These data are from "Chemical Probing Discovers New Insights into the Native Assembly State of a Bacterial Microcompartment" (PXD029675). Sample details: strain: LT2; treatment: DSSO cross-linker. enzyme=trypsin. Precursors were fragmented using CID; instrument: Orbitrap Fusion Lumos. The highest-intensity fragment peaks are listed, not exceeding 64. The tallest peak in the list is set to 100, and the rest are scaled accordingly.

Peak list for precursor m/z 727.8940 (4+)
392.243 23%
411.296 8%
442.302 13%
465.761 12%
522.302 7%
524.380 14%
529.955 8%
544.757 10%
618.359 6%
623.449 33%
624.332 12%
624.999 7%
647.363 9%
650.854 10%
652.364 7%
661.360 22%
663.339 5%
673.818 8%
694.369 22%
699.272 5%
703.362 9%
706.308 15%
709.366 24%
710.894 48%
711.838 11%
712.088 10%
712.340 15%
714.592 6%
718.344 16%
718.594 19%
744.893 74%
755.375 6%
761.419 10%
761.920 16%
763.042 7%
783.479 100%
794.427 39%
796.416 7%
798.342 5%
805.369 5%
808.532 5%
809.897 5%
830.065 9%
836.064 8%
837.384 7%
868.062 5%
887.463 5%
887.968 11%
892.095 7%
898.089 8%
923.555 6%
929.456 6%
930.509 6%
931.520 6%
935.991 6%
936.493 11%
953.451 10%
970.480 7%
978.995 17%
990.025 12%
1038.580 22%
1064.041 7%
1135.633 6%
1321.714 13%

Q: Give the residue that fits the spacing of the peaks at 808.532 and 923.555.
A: The interval measures 115.023 and matches aspartate (D), residue mass 115.027.

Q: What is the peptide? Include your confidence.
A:
#1 LLIALVNADDPWVTSEQLM[+15.9949]PMLPVVK | firm

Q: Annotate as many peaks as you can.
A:
783.479 → y7
744.893 → y13^2+
794.427 → y14^2+
623.449 → b6
392.243 → y7^2+
1038.580 → b10
694.369 → y12^2+
524.380 → b5
442.302 → y4
1321.714 → b12
465.761 → y8^2+
936.493 → y16^2+ iso1
650.854 → y11^2+
411.296 → b4
522.302 → y9^2+
1135.633 → b11
923.555 → b9
935.991 → y16^2+
931.520 → y8 iso1
930.509 → y8
808.532 → b8
887.463 → y15^2+